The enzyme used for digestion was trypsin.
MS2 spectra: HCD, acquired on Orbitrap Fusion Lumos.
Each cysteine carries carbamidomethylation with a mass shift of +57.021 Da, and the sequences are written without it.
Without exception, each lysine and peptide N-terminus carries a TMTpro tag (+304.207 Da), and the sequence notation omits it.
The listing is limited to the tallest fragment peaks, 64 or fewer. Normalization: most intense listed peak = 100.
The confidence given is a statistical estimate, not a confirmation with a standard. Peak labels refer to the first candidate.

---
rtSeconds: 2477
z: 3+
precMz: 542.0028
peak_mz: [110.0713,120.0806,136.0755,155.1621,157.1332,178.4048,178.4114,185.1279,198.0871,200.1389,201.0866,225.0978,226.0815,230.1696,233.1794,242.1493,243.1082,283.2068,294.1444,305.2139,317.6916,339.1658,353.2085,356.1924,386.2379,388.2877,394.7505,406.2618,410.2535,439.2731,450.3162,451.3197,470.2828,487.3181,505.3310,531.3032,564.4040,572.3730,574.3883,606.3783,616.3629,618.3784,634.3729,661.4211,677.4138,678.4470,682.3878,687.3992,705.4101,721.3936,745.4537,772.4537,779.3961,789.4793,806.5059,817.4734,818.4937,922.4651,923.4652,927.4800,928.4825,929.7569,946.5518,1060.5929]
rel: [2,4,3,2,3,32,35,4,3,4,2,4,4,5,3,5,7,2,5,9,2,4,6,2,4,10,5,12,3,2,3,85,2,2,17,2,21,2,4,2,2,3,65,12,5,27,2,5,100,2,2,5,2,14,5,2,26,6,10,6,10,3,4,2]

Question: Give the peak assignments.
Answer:
157.1332  internal AL-CO
185.1279  internal AL
201.0866  internal EA
242.1493  internal LQ
243.1082  internal QN
305.2139  tag ion
356.1924  internal LQN
406.2618  b1
451.3197  y1
487.3181  b2-H2O
505.3310  b2
564.4040  y2
606.3783  a3
616.3629  b3-H2O
634.3729  b3
661.4211  y3-NH3
677.4138  a4
678.4470  y3
687.3992  b4-H2O
705.4101  b4
789.4793  y4-NH3
806.5059  y4
818.4937  b5
946.5518  b6
1060.5929  b7

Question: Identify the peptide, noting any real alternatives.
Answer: TVEALQNLK
Assignment confidence: 99%

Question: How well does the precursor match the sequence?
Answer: Error +0.8 ppm vs. calculated m/z 542.0024.

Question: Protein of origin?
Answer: Acidic leucine-rich nuclear phosphoprotein 32 family member E (ANP32E, Q9BTT0), residues 105 to 113.

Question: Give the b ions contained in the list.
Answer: b1, b2, b3, b4, b5, b6 and b7.